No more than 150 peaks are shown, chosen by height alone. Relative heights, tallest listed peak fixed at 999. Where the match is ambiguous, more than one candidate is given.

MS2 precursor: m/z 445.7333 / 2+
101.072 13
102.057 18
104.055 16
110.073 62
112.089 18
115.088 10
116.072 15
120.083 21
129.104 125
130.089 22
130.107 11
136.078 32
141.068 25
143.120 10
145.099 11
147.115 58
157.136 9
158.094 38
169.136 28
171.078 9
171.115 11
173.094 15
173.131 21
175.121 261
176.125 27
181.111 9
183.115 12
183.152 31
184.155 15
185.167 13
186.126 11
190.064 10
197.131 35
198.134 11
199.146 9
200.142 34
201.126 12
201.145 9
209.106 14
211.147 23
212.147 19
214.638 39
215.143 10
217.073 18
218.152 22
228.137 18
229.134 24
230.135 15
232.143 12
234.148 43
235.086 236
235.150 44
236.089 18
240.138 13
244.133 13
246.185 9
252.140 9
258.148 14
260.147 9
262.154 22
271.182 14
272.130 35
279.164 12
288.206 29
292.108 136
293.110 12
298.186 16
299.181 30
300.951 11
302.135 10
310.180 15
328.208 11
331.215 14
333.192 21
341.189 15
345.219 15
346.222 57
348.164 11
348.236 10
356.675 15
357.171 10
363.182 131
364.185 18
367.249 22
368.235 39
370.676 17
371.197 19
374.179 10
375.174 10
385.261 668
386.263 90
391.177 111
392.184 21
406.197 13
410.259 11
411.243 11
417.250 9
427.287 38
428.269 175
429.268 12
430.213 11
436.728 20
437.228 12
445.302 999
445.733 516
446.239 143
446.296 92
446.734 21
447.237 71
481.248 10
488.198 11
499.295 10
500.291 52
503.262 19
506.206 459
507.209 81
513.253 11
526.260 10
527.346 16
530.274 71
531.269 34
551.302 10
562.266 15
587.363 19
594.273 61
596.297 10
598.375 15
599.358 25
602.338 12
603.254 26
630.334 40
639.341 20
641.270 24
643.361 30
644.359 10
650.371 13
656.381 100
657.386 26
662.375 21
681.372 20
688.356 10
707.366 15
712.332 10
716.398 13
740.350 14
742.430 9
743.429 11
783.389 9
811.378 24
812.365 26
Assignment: HN(-nh3)GVDPIR (prob. 0.75) or other (prob. 0.25)
Precursor neutral mass: 889.452 Da
Annotated peaks: H immonium = 110.073, R-NH3 immonium = 112.089, y(1)-NH3 = 158.094, y(1) = 175.121, y(1) isotope = 176.125, internal PI-CO = 183.152, internal PI = 211.147, b(2)-H2O = 217.073, b(2) = 235.086, b(2) isotope = 236.089, y(2)-NH3 = 271.182, internal GVD = 272.130, y(2) = 288.206, b(3) = 292.108, b(3) isotope = 293.110, b(6)++ = 302.135, a(4) = 363.182, a(4) isotope = 364.185, y(3)-H2O = 367.249, y(3)-NH3 = 368.235, y(3) = 385.261, y(3) isotope = 386.263, b(4) = 391.177, b(4) isotope = 392.184, p-H2O++ = 436.728, p-H2O++ isotope = 437.228, p++ = 445.733, p++ isotope = 446.239, b(5)-H2O = 488.198, y(4) = 500.291, b(5) = 506.206, b(5) isotope = 507.209, y(5) = 599.358, y(6) = 656.381, y(6) isotope = 657.386

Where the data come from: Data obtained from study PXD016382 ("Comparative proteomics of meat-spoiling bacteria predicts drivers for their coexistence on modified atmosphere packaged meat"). Enzyme used for proteolysis: trypsin. How were the spectra acquired? On Q Exactive HF-X, using HCD.